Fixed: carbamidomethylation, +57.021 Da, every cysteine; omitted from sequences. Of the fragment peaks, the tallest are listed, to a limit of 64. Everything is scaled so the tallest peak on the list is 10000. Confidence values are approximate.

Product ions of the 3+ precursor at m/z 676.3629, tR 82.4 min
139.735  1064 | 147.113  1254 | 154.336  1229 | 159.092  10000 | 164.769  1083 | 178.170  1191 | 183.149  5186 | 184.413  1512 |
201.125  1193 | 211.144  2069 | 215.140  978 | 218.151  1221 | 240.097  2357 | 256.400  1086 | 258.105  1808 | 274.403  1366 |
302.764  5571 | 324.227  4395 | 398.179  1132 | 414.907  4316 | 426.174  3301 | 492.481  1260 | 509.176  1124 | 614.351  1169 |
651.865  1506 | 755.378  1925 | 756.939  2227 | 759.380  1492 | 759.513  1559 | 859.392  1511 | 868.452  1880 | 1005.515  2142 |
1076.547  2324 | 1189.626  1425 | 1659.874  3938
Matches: {"EQWAPILIAHINEFFAK": 0.99}
PTMs: none
Calculated mass: 2026.0676 Da
Precursor mass error: -0.4 ppm
Share of listed intensity explained: 59%
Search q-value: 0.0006
From protein: GH15921p (cg16820, Q9VK11)
Marked peaks:
139.735  1064 ? | 147.113  1254 y(1) | 154.336  1229 ? | 159.092  10000 imm(W) | 164.769  1083 ? | 178.170  1191 ? | 183.149  5186 internal PI-CO | 184.413  1512 ? |
201.125  1193 y(2)-NH3 | 211.144  2069 internal PI | 215.140  978 ? | 218.151  1221 y(2) | 240.097  2357 b(2)-H2O | 256.400  1086 ? | 258.105  1808 b(2) | 274.403  1366 ? |
302.764  5571 ? | 324.227  4395 internal PIL | 398.179  1132 ? | 414.907  4316 ? | 426.174  3301 b(3)-H2O | 492.481  1260 ? | 509.176  1124 ? | 614.351  1169 ? |
651.865  1506 y(11)²⁺ | 755.378  1925 y(6) | 756.939  2227 y(13)²⁺ | 759.380  1492 ? | 759.513  1559 ? | 859.392  1511 ? | 868.452  1880 y(7) | 1005.515  2142 y(8) |
1076.547  2324 y(9) | 1189.626  1425 y(10) | 1659.874  3938 ?

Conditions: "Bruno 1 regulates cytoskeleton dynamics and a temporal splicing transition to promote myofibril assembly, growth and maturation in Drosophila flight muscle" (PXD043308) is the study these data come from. Sampled organism(s): Drosophila melanogaster. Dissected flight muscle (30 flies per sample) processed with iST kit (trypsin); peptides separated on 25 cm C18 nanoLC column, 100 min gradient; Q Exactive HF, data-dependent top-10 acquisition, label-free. The sample: material: flight muscle. The digesting enzyme was trypsin. The fragmentation method was HCD, and the measurements were made on Q Exactive HF.